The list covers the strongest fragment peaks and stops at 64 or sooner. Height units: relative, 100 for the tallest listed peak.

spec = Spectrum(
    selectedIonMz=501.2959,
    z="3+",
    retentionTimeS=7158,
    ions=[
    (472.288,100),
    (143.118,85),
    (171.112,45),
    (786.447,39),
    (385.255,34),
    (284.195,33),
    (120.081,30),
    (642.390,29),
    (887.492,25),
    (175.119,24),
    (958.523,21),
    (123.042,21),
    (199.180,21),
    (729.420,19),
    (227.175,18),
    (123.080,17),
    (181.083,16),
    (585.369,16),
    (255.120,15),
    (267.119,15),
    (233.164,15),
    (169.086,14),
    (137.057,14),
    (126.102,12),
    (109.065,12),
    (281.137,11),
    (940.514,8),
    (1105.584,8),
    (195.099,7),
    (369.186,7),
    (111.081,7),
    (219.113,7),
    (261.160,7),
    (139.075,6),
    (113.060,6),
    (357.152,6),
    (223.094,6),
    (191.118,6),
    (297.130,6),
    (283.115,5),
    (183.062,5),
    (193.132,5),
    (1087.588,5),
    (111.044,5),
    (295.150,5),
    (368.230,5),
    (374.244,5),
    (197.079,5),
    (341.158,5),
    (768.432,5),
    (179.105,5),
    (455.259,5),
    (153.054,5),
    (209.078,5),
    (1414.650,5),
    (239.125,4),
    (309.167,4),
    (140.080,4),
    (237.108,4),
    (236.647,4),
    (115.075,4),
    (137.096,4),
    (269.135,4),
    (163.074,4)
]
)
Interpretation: AVLLFATGSGISPLR (99%)
Formula: C69H116N18O19; Precursor error: -0.4 ppm; Explained intensity: 69%; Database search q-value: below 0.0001; From protein: FAD-binding FR-type domain-containing protein (CHLRE_01g000350v5, A0A2K3E4N1); Location: 300-314; Stretches of unproven order: A1-V2, P13-L14
Peak annotations: 175.12 (y1), 385.26 (y3), 193.13 (y3(2+)), 472.29 (y4), 236.65 (y4(2+)), 585.37 (y5), 642.39 (y6), 729.42 (y7), 786.45 (y8), 887.49 (y9), 958.52 (y10), 1105.58 (y11), 171.11 (b2), 284.20 (b3), 368.23 (y3-NH3), 455.26 (y4-NH3), 768.43 (y8-H2O), 940.51 (y10-H2O), 1087.59 (y11-H2O), 143.12 (a2), 191.12 (internal FA-CO), 199.18 (internal LL-CO), 219.11 (internal FA), 227.18 (internal LL), 233.16 (internal LF-CO), 261.16 (internal LF), 374.24 (internal LLF), 120.08 (immonium F)

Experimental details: Sample from Chlamydomonas reinhardtii. Digested with trypsin. Acquisition instrument: Orbitrap Fusion.